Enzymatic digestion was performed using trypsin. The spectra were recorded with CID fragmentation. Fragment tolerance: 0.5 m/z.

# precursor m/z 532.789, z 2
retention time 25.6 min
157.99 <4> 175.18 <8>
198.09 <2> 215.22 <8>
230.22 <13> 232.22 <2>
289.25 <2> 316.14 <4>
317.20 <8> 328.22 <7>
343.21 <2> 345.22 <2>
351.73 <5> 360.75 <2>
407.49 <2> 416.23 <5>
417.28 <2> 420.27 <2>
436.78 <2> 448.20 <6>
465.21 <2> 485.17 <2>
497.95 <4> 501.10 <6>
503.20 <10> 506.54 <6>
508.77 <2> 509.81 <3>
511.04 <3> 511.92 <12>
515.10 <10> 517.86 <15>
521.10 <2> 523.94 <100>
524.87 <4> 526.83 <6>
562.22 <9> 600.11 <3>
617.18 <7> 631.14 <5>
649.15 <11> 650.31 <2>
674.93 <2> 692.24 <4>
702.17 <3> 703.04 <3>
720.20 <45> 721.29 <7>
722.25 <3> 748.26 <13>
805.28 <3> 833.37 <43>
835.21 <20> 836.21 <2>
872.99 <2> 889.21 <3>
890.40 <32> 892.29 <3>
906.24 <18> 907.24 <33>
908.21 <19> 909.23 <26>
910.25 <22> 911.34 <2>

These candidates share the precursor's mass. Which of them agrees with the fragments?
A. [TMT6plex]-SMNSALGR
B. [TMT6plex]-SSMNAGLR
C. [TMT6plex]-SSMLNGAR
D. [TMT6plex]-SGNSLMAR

Answer: A, [TMT6plex]-SMNSALGR. Match counts for b and y ions: 14 for A, 8 for B, 5 for C and 5 for D.

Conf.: 0.99
Assignments:
mz,ion
157.99,y1-NH3
175.18,y1
289.25,a1
317.20,b1
345.22,y3
416.23,y4
417.28,y4 iso1
420.27,a2
448.20,b2
485.17,y5-H2O
503.20,y5
523.94,precursor-H2O^2+
562.22,b3
617.18,y6
631.14,b4-H2O
649.15,b4
650.31,b4 iso1
702.17,b5-H2O
720.20,b5
721.29,b5 iso1
748.26,y7
833.37,b6
890.40,b7